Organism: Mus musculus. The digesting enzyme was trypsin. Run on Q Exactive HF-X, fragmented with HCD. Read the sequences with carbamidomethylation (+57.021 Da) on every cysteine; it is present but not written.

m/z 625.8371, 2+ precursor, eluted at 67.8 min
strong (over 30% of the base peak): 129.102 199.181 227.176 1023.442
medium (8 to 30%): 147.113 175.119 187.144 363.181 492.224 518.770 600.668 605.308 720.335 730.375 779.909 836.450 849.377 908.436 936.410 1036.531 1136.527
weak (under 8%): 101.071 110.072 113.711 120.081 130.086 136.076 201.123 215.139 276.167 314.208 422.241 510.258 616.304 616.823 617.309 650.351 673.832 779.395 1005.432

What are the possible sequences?
TLKEELDFQK
Estimated confidence: very high, 99%

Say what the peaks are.
147.113 [y1+] | 422.241 [y3+] | 650.351 [y5+] | 779.395 [y6+] | 908.436 [y7+] | 1036.531 [y8+] | 518.770 [y8++] | 215.139 [b2+] | 129.102 [y1-H2O+] | 130.086 [y1-NH3+] | 510.258 [y8-NH3++] | 187.144 [a2+] | 101.071 [immonium Q] | 120.081 [immonium F]

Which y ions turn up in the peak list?
y1, y3, y5, y6, y7 and y8.

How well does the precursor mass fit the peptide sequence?
Expected m/z 625.8350; deviation +3.4 ppm.